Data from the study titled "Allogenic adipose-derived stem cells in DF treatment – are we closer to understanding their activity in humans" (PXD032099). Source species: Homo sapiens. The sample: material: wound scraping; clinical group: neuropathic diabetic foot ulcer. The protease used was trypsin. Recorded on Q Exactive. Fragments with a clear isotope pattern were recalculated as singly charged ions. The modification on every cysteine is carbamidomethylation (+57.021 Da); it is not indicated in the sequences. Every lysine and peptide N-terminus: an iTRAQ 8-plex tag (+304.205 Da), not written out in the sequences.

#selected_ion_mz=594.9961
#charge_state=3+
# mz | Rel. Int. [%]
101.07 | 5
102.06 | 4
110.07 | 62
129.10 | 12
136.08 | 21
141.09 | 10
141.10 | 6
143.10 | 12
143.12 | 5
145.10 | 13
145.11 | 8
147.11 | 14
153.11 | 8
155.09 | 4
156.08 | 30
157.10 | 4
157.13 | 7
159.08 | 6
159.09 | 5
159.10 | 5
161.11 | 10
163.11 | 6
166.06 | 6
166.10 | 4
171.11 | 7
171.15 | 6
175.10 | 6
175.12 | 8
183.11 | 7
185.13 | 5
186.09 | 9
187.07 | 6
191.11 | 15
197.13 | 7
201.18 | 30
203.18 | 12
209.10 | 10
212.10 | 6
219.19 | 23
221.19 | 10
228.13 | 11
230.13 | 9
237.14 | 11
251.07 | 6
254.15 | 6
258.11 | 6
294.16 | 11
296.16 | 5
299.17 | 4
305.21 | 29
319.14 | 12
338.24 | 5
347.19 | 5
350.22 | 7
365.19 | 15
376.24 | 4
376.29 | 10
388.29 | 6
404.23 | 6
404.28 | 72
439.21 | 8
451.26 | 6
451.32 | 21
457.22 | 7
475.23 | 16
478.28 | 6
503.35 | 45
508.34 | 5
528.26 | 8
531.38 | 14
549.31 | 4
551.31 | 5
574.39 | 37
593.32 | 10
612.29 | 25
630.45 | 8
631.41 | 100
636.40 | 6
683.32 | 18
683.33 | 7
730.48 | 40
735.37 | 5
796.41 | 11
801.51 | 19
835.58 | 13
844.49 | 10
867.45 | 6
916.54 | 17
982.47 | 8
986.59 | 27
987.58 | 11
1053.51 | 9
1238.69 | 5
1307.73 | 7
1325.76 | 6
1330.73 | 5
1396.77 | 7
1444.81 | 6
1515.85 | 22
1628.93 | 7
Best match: VVAGVAN[Deamidated]ALAHRYH
Probability correct: 0.99
Alternative assignments: none in contention
Modified residues: deamidation on N7
Formula: C73[13C]7H127N24[15N]O21
Precursor error: -10.0 ppm
Explained intensity: 48%
Cleavages seen: 11 of 13
Organism: Bos taurus
Observed mass: 1781.966 Da
Residues whose order the peaks leave open: A10-R12
Interpreted peaks:
y1	156.08
y2	319.14
y5	683.33
y6	796.41
y7	867.45
y8	982.47
y9	1053.51
b1	404.28
b2	503.35
b3	574.39
b4	631.41
b5	730.48
b6	801.51
b7	916.54
b8	987.58
a1	376.29
VA-CO internal	143.12
AL-CO internal	157.13
AN[Deamidated]-CO internal	159.08
VA internal	171.11
AL internal	185.13
AN[Deamidated] internal	187.07
AH internal	209.10
VAG internal	228.13
AN[Deamidated]A internal	258.11
AGVA internal	299.17
imm(H)	110.07
imm(Y)	136.08
whole tag	305.21